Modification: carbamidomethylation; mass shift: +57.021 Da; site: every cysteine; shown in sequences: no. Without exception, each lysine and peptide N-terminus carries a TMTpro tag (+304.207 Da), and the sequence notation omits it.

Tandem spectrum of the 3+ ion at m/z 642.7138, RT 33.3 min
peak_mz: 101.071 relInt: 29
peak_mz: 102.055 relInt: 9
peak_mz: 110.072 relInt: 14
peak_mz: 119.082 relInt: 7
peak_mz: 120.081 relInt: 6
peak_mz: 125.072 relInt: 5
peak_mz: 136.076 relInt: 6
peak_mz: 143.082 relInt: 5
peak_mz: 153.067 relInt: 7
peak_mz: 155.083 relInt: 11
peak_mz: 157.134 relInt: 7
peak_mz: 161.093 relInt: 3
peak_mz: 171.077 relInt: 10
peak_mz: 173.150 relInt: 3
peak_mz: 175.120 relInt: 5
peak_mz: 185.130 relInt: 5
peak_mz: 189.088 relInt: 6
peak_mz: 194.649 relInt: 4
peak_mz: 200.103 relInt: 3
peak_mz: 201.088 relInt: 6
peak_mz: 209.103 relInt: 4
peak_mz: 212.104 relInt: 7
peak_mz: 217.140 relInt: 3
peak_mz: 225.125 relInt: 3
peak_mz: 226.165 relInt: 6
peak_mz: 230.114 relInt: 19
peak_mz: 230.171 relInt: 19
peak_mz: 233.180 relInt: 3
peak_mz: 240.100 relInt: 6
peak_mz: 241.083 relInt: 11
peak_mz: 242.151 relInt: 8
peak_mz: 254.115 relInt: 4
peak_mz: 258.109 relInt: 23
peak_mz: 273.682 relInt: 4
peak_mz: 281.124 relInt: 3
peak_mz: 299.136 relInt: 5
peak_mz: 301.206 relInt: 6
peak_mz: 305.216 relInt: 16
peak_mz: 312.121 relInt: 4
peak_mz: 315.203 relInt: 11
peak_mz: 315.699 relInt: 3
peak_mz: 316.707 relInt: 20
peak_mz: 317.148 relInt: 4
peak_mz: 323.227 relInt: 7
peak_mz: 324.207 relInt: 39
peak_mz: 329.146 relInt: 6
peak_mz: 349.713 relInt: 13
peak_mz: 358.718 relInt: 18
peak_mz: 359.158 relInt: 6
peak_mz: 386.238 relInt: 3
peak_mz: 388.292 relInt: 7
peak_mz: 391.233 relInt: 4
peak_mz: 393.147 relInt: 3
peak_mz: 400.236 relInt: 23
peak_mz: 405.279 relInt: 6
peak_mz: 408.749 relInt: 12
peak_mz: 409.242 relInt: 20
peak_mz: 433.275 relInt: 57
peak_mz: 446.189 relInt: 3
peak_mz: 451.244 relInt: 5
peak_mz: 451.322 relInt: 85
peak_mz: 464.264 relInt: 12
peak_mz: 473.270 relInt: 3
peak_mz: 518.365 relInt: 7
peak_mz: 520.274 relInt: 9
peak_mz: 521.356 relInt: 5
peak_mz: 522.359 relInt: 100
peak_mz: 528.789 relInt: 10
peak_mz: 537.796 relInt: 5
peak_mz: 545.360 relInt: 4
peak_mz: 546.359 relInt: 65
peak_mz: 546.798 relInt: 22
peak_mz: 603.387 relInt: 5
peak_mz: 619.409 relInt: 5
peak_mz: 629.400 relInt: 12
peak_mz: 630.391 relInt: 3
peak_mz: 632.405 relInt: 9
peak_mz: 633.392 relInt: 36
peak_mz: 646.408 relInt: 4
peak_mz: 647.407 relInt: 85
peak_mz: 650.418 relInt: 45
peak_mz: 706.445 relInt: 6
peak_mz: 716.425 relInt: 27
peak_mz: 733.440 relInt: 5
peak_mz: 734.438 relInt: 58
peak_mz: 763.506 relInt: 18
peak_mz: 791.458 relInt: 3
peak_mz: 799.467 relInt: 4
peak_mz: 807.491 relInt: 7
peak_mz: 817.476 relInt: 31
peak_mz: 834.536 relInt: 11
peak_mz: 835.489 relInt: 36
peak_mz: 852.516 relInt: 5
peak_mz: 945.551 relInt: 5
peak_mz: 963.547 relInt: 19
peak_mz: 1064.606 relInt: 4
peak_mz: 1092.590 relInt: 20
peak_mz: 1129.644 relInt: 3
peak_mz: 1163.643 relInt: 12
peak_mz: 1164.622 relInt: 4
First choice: QLTSTQEALQAK
ID confidence: 99%
Elemental formula: C71[13C]14H146N18[15N]4O27 | Mass error: +6.1 ppm | Matched intensity: 67% | Protein match: Golgin subfamily A member 3 (Golga3, P55937) | Organism: Mus musculus | Observed mass: 1925.120 Da
Labelled peaks: immonium Q at 101.071; immonium E at 102.055; internal AL-CO at 157.134; internal TS-CO at 161.093; internal TS-H2O at 171.077; internal AL at 185.130; internal TS at 189.088; internal QA at 200.103; internal EA at 201.088; internal TQ-H2O at 212.104; y1 2+ at 226.165; internal TQ at 230.114; internal QE-H2O at 240.100; internal LQ at 242.151; internal QE at 258.109; internal STQ-H2O at 299.136; whole tag at 305.216; internal STQ at 317.148; internal QEA at 329.146; internal TQE at 359.158; a1 at 405.279; b1 at 433.275; internal STQE at 446.189; y1 at 451.322; a2 at 518.365; y2 at 522.359; b2 at 546.359; a3 at 619.409; b3-H2O at 629.400; y3-H2O at 632.405; y3-NH3 at 633.392; b3 at 647.407; y3 at 650.418; a4 at 706.445; b4-H2O at 716.425; b4 at 734.438; y4 at 763.506; a5 at 807.491; b5-H2O at 817.476; y5 at 834.536; b5 at 835.489; b6 at 963.547; b7 at 1092.590

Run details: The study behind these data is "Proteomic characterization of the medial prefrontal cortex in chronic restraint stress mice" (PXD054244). Source species: Mus musculus. The sample: material: medial prefrontal cortex. Protein digestion was performed with trypsin. The instrument was Orbitrap Fusion Lumos.